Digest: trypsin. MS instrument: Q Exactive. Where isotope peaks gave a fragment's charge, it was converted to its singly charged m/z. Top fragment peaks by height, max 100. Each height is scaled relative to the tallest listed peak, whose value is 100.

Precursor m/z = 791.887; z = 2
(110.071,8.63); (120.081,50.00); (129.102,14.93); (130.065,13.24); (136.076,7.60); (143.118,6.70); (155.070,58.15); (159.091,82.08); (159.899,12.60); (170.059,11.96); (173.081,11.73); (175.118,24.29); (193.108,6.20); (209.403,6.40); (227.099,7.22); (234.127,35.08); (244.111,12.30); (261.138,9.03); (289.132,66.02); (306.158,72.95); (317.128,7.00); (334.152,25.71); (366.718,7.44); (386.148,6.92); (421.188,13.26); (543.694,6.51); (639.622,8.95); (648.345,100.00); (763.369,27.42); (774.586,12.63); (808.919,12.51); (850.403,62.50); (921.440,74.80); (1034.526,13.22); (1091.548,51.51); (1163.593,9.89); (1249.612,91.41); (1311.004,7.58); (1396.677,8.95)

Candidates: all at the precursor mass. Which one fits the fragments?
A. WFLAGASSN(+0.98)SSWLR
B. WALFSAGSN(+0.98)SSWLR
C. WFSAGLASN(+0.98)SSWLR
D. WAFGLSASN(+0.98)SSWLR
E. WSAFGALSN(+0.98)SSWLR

The answer is C, WFSAGLASN(+0.98)SSWLR. Count of matched b and y ions: 7 for A, 5 for B, 11 for C, 6 for D and 7 for E.

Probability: 99%
Marked peaks: 120.081: Imm-F | 159.091: Imm-W | 175.118: y1 | 306.158: a2 | 334.152: b2 | 421.188: b3 | 648.345: y5 | 763.369: y6 | 850.403: y7 | 921.440: y8 | 1034.526: y9 | 1091.548: y10 | 1249.612: y12 | 1396.677: y13